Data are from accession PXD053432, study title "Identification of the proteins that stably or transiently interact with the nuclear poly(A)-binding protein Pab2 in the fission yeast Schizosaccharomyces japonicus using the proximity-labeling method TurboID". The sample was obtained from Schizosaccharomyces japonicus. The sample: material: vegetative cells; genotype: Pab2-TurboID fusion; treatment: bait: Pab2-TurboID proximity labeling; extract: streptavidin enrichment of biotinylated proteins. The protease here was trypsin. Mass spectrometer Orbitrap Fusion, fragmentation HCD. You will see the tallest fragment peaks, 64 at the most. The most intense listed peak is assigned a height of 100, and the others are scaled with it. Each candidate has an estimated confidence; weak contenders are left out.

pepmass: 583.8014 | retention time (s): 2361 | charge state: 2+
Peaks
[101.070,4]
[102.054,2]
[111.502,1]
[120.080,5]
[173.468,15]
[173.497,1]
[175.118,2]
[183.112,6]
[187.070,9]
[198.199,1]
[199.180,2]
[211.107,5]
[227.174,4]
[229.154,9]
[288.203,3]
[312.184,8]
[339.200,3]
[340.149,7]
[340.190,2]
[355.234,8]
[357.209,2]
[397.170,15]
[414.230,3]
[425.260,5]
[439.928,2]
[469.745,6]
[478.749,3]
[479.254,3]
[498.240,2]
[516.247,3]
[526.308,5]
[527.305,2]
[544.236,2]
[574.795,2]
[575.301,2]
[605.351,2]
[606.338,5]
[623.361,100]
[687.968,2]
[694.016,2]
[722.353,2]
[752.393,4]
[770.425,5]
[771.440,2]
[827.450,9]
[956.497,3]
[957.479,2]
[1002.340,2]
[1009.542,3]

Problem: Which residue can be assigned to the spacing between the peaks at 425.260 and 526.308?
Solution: The difference is 101.048, which corresponds to threonine (T), residue mass 101.048.

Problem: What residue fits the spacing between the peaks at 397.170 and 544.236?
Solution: Observed difference: 147.066. Matching residue: phenylalanine (F). Residue mass: 147.068.

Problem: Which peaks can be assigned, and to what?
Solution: 175.118 y1 +R | 288.203 y2 +L | 425.260 y3 +H | 526.308 y4 +T | 623.361 y5 +P | 312.184 y5^2 | 770.425 y6 +F | 827.450 y7 +G | 414.230 y7^2 | 956.497 y8 +E | 478.749 y8^2 | 211.107 b2 +[Gln->pyro-Glu]-QV | 340.149 b3 +E | 397.170 b4 +G | 544.236 b5 +F | 605.351 y5-H2O | 606.338 y5-NH3 | 469.745 y8-H2O^2 | 183.112 a2 | 516.247 a5 | 574.795 parent-H2O^2 | 187.070 internal-EG | 101.070 immonium Q | 102.054 immonium E | 120.080 immonium F | 479.254 y8^2 isotope | 575.301 parent-H2O^2 isotope

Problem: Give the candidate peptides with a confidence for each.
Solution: [Gln->pyro-Glu]-QVEGFPTHLR (confidence 0.99)

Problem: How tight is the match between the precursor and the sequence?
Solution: Calculated m/z: 583.8013; error: +0.2 ppm.

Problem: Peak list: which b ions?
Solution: b2, b3, b4 and b5.